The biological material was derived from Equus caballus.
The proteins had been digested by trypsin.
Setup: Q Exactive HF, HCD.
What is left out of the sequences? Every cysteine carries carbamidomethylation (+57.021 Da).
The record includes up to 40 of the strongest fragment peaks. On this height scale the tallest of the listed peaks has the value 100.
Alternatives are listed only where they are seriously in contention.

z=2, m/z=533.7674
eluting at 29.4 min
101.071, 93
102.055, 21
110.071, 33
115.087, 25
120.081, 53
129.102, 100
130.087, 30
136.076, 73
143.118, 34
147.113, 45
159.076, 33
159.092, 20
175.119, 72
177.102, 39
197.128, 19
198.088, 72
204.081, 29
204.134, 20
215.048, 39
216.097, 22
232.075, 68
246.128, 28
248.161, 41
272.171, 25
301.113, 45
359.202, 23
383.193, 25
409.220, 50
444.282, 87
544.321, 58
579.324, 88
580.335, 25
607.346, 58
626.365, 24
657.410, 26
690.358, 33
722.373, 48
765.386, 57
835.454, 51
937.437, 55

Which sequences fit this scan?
{"ACLDYPVTK": 0.99}

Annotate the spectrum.
147.113: y1+; 248.161: y2+; 444.282: y4+; 607.346: y5+; 722.373: y6+; 835.454: y7+; 232.075: b2+; 129.102: y1-H2O+; 130.087: y1-NH3+; 204.081: a2+; 136.076: Imm-Y

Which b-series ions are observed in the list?
b2.

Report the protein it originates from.
PTTG1 interacting protein (A0A9L0SP47), residues 65 to 73; it is shared, with other genes numbering 3.

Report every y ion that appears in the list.
y1, y2, y4, y5, y6 and y7.

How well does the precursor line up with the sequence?
Since the calculated m/z is 533.7655, the error works out to +3.5 ppm.